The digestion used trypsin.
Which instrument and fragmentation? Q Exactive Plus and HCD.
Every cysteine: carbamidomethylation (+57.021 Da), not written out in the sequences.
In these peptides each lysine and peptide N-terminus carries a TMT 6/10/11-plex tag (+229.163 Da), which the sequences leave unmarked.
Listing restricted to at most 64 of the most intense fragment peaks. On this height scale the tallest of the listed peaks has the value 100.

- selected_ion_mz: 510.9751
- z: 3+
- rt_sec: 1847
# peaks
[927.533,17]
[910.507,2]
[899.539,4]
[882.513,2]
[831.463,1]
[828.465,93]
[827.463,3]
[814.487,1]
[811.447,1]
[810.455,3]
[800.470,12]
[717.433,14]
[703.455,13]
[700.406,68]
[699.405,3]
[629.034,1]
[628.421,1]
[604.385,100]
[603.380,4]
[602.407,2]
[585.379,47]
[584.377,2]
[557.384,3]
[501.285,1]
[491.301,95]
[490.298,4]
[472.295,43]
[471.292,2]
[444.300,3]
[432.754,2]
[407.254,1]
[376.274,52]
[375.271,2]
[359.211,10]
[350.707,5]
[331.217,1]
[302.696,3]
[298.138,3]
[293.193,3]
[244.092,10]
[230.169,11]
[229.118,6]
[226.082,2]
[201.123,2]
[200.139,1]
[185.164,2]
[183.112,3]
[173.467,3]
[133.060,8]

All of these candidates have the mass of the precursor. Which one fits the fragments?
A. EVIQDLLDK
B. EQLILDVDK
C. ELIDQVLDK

Option C, ELIDQVLDK. Ion types: b and y; matched: 6 for A, 3 for B and 11 for C.

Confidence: 99%
Matched peaks:
201.123 int ID-CO
229.118 int ID
230.169 whole tag
244.092 int DQ
302.696 y(3)^2
331.217 a(1)
359.211 b(1)
376.274 y(1)
407.254 y(5)-H2O^2
444.300 a(2)
472.295 b(2)
491.301 y(2)
557.384 a(3)
585.379 b(3)
604.385 y(3)
700.406 b(4)
703.455 y(4)
800.470 a(5)
810.455 b(5)-H2O
814.487 y(5)-NH3
828.465 b(5)
899.539 a(6)
910.507 b(6)-NH3
927.533 b(6)